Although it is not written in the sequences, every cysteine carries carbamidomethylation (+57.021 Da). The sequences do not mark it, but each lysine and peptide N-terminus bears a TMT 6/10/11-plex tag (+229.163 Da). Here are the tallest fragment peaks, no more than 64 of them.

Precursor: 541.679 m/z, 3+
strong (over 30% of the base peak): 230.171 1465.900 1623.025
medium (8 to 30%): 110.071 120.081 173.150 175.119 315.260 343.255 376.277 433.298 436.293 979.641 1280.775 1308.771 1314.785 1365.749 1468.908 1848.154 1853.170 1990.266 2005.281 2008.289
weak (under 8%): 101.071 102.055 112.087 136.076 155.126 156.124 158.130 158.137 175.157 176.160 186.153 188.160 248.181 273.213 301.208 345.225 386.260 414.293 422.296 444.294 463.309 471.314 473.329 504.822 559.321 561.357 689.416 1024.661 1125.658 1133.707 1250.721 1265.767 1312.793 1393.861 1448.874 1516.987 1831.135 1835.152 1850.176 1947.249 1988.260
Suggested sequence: IFSKQQGK
Est. probability: 90%
Other possibilities: none found
Matched intensity: 37%
Bond coverage: 6 of 7
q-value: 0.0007
Residues the ladder does not order: S3-K4
Fragment annotation: y1 376.277, y2 433.298, y3 561.357, y4 689.416, y6 1133.707, y7 1280.775, b1 343.255, a1 315.260, parent 1623.025, imm(Q) 101.071, imm(F) 120.081, whole tag 230.171

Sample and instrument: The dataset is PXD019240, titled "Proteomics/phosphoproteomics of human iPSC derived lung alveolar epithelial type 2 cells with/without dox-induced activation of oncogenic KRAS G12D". The material is from Homo sapiens. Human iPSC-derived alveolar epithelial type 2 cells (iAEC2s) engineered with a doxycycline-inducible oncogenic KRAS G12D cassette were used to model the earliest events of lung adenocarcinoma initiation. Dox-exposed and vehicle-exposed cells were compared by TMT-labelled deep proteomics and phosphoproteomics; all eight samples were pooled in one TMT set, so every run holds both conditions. Sample conditions: strain: iPSC line with NKX2-1 GFP and SFTPC tdTomato reporters; material: iPSC-derived alveolar epithelial type 2 cells; genotype: doxycycline-inducible KRAS G12D in AAVS1; extract: whole proteome; tmt mix: doxycycline vs vehicle. Protease used: trypsin. For these measurements the instrument was Q Exactive HF-X. Fragment m/z values are singly charged equivalents where a charge could be assigned, and as recorded otherwise.